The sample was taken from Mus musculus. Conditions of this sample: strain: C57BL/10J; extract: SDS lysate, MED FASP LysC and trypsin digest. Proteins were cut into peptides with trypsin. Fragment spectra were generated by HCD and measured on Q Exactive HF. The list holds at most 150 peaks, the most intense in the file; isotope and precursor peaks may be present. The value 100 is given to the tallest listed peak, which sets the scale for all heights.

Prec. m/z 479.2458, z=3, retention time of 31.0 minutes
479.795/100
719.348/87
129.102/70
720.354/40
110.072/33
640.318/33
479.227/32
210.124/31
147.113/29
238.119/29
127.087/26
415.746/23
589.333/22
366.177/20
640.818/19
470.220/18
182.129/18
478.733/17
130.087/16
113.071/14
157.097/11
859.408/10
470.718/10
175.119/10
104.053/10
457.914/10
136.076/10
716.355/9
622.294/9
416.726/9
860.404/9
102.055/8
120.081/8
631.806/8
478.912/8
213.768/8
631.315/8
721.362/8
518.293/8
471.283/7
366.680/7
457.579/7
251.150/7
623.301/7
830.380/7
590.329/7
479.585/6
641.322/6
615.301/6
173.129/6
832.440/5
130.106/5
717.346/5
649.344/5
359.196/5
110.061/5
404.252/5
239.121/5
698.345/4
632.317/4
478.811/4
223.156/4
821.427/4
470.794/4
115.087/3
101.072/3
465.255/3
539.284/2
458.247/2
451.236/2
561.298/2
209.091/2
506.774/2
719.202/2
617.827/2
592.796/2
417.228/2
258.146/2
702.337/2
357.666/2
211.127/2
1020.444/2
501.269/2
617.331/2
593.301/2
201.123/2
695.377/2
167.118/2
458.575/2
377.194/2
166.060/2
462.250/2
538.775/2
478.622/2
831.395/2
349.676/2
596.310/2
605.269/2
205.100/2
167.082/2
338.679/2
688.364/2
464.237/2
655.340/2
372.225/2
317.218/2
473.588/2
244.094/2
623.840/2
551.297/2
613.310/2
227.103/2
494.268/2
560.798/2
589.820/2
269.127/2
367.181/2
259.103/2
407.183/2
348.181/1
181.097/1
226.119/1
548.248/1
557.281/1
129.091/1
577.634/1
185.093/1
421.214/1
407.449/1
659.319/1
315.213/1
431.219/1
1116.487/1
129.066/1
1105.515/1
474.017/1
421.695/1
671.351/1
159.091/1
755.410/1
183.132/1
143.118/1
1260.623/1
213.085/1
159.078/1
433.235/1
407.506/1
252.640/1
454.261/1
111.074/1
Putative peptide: GVCRAQTMANSGIK (99%)
Mods: none
Formula: C57H102N20O19S2
Monoisotopic mass: 1434.7072 Da
Share of listed intensity explained: 27%
Bond coverage: 8 of 13
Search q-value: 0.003
Protein match: Aminoacyl tRNA synthase complex-interacting multifunctional protein 1 (Aimp1, P31230)
Residues: 297-310
Residues the ladder does not order: G1-V2, C3-Q6, G12-I13
What each peak is:
147.11 → y1
317.22 → y3
404.25 → y4
518.29 → y5
589.33 → y6
821.43 → y8
640.32 → y12++
157.10 → b2
615.30 → b6
716.36 → b7
130.09 → y1-NH3
501.27 → y5-NH3
631.32 → y12-H2O++
631.81 → y12-NH3++
470.22 → b5-NH3
698.35 → b7-H2O
349.68 → b7-H2O++
129.10 → a2
258.15 → internal-SGI
259.10 → internal-NSG
101.07 → Imm-Q
104.05 → Imm-M
130.11 → a2 13C
640.82 → y12++ 13C
641.32 → y12++ 13C2